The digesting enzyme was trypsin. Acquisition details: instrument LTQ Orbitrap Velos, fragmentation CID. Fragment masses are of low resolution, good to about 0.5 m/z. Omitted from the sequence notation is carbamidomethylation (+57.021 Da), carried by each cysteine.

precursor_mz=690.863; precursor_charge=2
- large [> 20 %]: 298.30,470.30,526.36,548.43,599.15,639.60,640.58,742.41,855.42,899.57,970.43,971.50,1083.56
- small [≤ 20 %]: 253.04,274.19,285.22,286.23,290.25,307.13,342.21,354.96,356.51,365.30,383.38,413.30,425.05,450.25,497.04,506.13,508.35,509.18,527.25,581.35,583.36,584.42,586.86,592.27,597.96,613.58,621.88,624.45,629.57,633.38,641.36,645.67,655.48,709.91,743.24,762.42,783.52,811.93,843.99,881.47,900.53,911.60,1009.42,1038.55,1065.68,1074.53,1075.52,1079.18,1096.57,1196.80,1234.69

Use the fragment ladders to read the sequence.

From precursor m/z 690.863 and charge 2+, the neutral mass comes to 1379.711 Da.

y ladder as read from the C-terminus, with water plus a proton (19.018) as the base:
y2 307.13: +288.11 = a gap (could be C(+57.02) + K/Q, in either order)
y3 470.30: +163.17 = Y
y? 742.41: +272.11 = residues left unassigned
y? 855.42: +113.01 = L/I
y? 970.43: +115.01 = D
y? 1083.56: +113.13 = L/I
y? 1196.80: +113.24 = L/I
Interval from the last y ion to the full peptide (MH+): 183.92 = a gap (could be A + L/I, or P + S, in either order)

b series, read from the N-terminus, starting from a proton (1.007):
b? 298.30: +297.29 = a gap (could be C(+57.02) + H, in either order)
b? 526.36: +228.06 = a gap (could be D + L/I, or E + V, or M + P, or N + N, in either order)
b? 639.60: +113.24 = L/I
b? 783.52: +143.92 = a gap (could be G + S, in either order)
b? 911.60: +128.08 = K/Q
b? 1074.53: +162.93 = Y
b? 1234.69: +160.16 = C(+57.02)
Final b -> MH+ less water: 128.02 = K/Q

Sequence with mass gaps: [183.92 Da]LLDL[143.92 Da](K/Q)YC(K/Q). Each L may be isoleucine.

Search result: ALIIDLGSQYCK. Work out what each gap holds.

- AL: calculated 184.121, observed 183.92
- GS: calculated 144.053, observed 143.92
Total: 1379.712 Da calculated, 1379.711 Da from the precursor.

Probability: 0.99
Peak assignments: 307.13 is y2 | 470.30 is y3 | 742.41 is y6 | 855.42 is y7 | 970.43 is y8 | 1083.56 is y9 | 1196.80 is y10 | 599.15 is y10++ | 655.48 is y11++ | 298.30 is b3 | 526.36 is b5 | 639.60 is b6 | 783.52 is b8 | 911.60 is b9 | 1074.53 is b10 | 1234.69 is b11 | 290.25 is y2-NH3 | 581.35 is y4-NH3 | 1065.68 is y9-H2O | 508.35 is b5-H2O | 383.38 is a4 | 527.25 is b5 isotope | 743.24 is y6 isotope | 971.50 is y8 isotope | 1075.52 is b10 isotope